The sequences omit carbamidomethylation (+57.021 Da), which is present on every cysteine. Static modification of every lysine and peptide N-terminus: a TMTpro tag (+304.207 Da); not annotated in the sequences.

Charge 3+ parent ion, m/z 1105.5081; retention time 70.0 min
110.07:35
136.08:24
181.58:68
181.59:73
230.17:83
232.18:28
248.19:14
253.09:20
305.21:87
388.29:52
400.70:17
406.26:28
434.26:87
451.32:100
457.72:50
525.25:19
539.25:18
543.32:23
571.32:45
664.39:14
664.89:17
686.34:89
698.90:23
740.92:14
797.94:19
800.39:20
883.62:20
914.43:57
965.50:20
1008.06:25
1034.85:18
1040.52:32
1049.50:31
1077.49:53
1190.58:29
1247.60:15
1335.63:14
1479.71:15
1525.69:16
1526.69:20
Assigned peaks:
y1 +K 451.32
y2 +K 883.62
y6²⁺ 664.39
b1 +E 434.26
b2 +H 571.32
b3 +D 686.34
b4 +N 800.39
b4²⁺ 400.70
b5 +N 914.43
b5²⁺ 457.72
b6 +Y 1077.49
b6²⁺ 539.25
b7 +L 1190.58
b8 +G 1247.60
b10 +YD 1525.69
y7-H3PO4²⁺ 698.90
a1 406.26
a2 543.32
a6 1049.50
internal-HD 253.09
Imm-H 110.07
Imm-Y 136.08
whole tag 305.21
y6²⁺ iso1 664.89
b10 iso1 1526.69
Shortlist: {"EHDNNYLGYDNT[+79.9663]S[+79.9663]GEEEKK": "90%", "EHDNNYLGY[+79.9663]DNTS[+79.9663]GEEEKK": "5%"}
Modified residues: phosphorylation on T12 and phosphorylation on S13 | Error: +0.8 ppm | Matched intensity: 65% | Protein's organism: Plasmodium falciparum | Stretches of unproven order: Y9-D10, N11-S13, G14-E17

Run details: Taxon: Plasmodium falciparum 3D7. Sample details: strain: 3D7; material: schizonts; treatment: compound 2 for 2 h then washout for 15 min; extract: phosphopeptides (SMOAC TiO2 and Fe-NTA), high pH reversed-phase fraction; tmt mix: PKG-GFP control, pkg T695A and pkg T695E lines (rapamycin treated), 3 biological x 2 technical replicates; fraction: 4. Proteolysis: trypsin. Mass spectrometer: Orbitrap Eclipse. Fragmentation method: HCD.